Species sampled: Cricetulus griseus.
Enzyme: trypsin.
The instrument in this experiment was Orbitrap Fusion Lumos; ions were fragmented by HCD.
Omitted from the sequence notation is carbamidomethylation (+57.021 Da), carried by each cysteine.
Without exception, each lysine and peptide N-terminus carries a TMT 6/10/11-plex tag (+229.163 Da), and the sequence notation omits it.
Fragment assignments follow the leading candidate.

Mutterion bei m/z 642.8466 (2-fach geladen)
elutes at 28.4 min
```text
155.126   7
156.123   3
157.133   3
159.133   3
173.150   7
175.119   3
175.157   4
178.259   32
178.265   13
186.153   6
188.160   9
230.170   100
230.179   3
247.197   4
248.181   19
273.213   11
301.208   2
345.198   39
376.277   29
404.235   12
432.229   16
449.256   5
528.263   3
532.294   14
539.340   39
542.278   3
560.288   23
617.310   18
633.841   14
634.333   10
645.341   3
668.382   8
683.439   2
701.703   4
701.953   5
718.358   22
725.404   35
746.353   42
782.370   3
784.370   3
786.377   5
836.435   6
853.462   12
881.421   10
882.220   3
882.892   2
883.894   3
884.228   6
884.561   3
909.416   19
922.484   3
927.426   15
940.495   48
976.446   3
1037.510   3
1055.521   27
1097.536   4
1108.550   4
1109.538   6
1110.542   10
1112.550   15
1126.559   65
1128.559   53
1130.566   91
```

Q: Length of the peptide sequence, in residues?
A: Residues: 7.

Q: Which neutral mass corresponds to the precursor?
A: 1283.679 Da, i.e. (m/z − 1.00728) × 2.

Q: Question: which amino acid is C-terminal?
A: Lysine (K)

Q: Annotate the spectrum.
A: 230.170 -> tag ion | 345.198 -> b1 | 376.277 -> y1 | 404.235 -> a2 | 432.229 -> b2 | 532.294 -> a3 | 539.340 -> y2 | 542.278 -> b3-H2O | 560.288 -> b3 | 617.310 -> b4 | 633.841 -> parent-H2O++ | 634.333 -> parent-NH3++ | 668.382 -> y3 | 718.358 -> a5 | 725.404 -> y4 | 746.353 -> b5 | 836.435 -> y5-NH3 | 853.462 -> y5 | 881.421 -> a6 | 909.416 -> b6 | 922.484 -> y6-H2O | 940.495 -> y6

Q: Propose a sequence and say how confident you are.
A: DSQGEYK, 0.99

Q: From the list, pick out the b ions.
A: b1, b2, b3, b4, b5 and b6.

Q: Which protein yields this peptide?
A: DNA polymerase epsilon catalytic subunit (A0A8C2LTS9), residues 392 to 398 (other genes whose proteins hold it: 3).

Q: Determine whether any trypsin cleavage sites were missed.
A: None present.

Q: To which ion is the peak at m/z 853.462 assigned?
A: You are looking at y5 at m/z 853.462, which corresponds to the last 5 residues (QGEYK), charge 1+.